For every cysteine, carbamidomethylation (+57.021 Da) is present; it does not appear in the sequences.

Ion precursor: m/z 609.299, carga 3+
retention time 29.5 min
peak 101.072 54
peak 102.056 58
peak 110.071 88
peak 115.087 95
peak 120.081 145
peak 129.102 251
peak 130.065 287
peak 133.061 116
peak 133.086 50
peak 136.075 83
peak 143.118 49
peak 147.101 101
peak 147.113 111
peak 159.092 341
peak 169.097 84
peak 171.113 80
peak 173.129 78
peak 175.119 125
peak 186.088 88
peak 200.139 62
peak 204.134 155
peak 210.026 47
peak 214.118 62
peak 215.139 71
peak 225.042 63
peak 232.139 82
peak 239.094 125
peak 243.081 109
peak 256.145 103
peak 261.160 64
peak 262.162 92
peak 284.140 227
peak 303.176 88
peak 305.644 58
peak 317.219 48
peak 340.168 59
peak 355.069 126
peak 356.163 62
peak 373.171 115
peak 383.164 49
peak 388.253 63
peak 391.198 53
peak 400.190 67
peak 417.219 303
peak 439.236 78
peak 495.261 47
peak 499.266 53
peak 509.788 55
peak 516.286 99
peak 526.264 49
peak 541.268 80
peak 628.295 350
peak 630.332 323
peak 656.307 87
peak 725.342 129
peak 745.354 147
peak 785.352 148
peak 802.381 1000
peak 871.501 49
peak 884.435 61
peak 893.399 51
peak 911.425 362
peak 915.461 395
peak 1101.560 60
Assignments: 102.056 is Imm-E, 143.118 is internal LG-CO, 159.092 is Imm-W, 169.097 is internal PA, 171.113 is internal LG, 175.119 is y1, 186.088 is internal NA, 214.118 is internal NV, 232.139 is y2, 256.145 is internal PW-CO, 284.140 is internal PW, 303.176 is y3, 305.644 is b6-H2O(2+), 373.171 is b3, 400.190 is y4-NH3, 417.219 is y4, 499.266 is y5-NH3, 516.286 is y5, 541.268 is b5, 628.295 is b6, 630.332 is y6, 725.342 is b7, 745.354 is y7, 785.352 is y8-NH3, 802.381 is y8, 893.399 is b8-H2O, 911.425 is b8, 915.461 is y9
Putative peptide: KEDPASPWLGDNVNAGR (very strong)
PTMs: none
Elemental formula: C78H120N24O27
Intensity explained: 61%

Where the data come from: Proteins were digested with trypsin. Recorded with HCD fragmentation (instrument: Q Exactive HF).